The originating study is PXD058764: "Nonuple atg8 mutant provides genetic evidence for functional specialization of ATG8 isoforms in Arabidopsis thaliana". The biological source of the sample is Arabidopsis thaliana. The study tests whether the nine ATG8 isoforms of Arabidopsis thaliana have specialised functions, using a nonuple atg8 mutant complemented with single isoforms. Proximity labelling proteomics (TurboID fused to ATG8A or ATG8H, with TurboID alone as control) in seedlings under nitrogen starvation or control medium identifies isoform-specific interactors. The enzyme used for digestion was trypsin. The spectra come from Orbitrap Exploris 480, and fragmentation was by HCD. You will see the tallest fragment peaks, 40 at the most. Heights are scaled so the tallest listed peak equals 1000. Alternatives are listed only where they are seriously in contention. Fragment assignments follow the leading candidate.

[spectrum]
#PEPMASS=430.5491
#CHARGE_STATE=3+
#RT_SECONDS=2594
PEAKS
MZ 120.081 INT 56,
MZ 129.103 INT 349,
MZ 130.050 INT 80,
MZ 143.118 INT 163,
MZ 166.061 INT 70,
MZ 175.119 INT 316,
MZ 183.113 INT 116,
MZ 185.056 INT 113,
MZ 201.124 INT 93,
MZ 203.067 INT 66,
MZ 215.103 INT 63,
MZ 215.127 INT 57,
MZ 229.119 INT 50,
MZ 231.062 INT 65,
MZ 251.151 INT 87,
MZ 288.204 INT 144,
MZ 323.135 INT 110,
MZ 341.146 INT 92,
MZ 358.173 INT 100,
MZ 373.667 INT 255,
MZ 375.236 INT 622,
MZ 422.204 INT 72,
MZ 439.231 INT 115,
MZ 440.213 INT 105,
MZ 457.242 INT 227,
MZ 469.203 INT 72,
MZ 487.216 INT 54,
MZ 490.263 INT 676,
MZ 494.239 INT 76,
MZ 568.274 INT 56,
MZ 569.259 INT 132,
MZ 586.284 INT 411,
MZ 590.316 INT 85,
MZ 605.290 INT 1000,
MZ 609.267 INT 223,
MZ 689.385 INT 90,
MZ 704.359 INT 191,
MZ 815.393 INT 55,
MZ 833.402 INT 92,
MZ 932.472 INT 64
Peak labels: 175.12 = y1, 288.20 = y2, 375.24 = y3, 490.26 = y4, 605.29 = y5, 704.36 = y6, 833.40 = y7, 932.47 = y8, 358.17 = b3, 457.24 = b4, 586.28 = b5, 815.39 = y7-H2O, 341.15 = b3-NH3, 439.23 = b4-H2O, 440.21 = b4-NH3, 568.27 = b5-H2O, 569.26 = b5-NH3, 183.11 = SL-H2O internal, 185.06 = DS-H2O internal, 201.12 = SL internal, 203.07 = DS internal, 215.10 = VD internal, 229.12 = VE internal, 231.06 = DD internal
Ranked matches: {"DNKVEVDDSLR": 0.99}
Mods: none; Molecular formula: C52H88N16O22; Mass error: -0.3 ppm; Share of listed intensity explained: 72%; Bond coverage: 8 of 10; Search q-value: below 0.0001; Observed mass: 1288.625 Da